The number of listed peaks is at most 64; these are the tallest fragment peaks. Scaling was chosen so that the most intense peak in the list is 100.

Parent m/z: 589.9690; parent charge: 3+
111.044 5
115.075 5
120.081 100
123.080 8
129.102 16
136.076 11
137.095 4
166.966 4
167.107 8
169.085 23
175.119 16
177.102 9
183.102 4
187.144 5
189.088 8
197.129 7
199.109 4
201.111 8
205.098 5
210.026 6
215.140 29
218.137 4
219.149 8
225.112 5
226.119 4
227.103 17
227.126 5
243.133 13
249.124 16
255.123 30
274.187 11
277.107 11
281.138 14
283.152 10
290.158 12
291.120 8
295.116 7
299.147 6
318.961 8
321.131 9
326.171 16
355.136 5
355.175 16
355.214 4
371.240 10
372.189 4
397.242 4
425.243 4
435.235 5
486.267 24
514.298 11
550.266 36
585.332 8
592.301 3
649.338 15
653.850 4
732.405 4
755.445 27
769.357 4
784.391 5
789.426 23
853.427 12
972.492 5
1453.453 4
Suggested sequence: LEGDKASTLGFVDLM(ox)R, 90%
Modified residues: oxidation on M15
Chemical formula: C76H126N20O26S
Monoisotopic mass: 1766.8873 Da
Explained intensity: 43%
Cleavages seen: 7 of 15
Observed mass: 1766.885 Da
Fragment assignments: [(175.119, "y1"), (435.235, "y3"), (550.266, "y4"), (649.338, "y5"), (853.427, "y7"), (243.133, "b2"), (972.492, "b10"), (371.240, "y3-64"), (486.267, "y4-64"), (585.332, "y5-64"), (732.405, "y6-64"), (789.426, "y7-64"), (299.147, "b6-17(2+)"), (784.391, "b8-18"), (215.140, "a2"), (372.189, "int GDKA"), (120.081, "immonium F")]

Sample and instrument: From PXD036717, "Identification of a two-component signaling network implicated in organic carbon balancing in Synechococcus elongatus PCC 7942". This one is from Synechococcus elongatus PCC 7942 = FACHB-805. Experimental condition: strain: PCC 7942; material: cells; genotype: sucrose export strain (CscB-SPS); extract: streptavidin-enriched biotinylated proteins; comparison: NblS-APEX2 bait versus parent strain without fusion. The protease used was trypsin. Instrument: Q Exactive. Fragments with a clear isotope pattern were recalculated as singly charged ions.